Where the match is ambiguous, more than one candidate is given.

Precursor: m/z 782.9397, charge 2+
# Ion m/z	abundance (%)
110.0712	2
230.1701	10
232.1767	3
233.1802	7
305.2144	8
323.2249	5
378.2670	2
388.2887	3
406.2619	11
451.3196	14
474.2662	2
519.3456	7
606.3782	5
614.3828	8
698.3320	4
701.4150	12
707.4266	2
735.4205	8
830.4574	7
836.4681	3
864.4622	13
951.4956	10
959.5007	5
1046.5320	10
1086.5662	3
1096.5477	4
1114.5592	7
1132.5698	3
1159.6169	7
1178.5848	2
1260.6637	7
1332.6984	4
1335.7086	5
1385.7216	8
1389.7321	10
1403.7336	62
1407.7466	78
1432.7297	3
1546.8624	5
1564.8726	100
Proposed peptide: (tmtpro)-TLSEESYK(tmtpro) 0.99
PTMs: a TMTpro tag on the N-terminus and a TMTpro tag on K8 | Calculated monoisotopic mass: 1563.8641 Da | Share of listed intensity explained: 52% | Backbone bonds with an ion: 7 of 7 | Cleavage: one end was not made by the enzyme
Assignments: tag ion = 305.2144, a1 = 378.2670, b1 = 406.2619, y1 = 451.3196, b2 = 519.3456, b3 = 606.3782, y2 = 614.3828, y3 = 701.4150, a4 = 707.4266, b4 = 735.4205, y4 = 830.4574, a5 = 836.4681, b5 = 864.4622, b6 = 951.4956, y5 = 959.5007, y6 = 1046.5320, a7 = 1086.5662, b7-18 = 1096.5477, b7 = 1114.5592, y7 = 1159.6169, parent = 1564.8726

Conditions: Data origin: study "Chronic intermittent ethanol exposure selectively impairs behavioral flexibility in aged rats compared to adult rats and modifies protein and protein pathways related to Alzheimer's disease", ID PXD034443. The biological material was derived from Rattus norvegicus. The sample: material: hippocampus; time: aged (70 weeks old at start); tmt mix: ethanol gavage and water gavage rats; fraction: 22. The peptides come from proteins digested with trypsin. The peptides were measured on Q Exactive HF.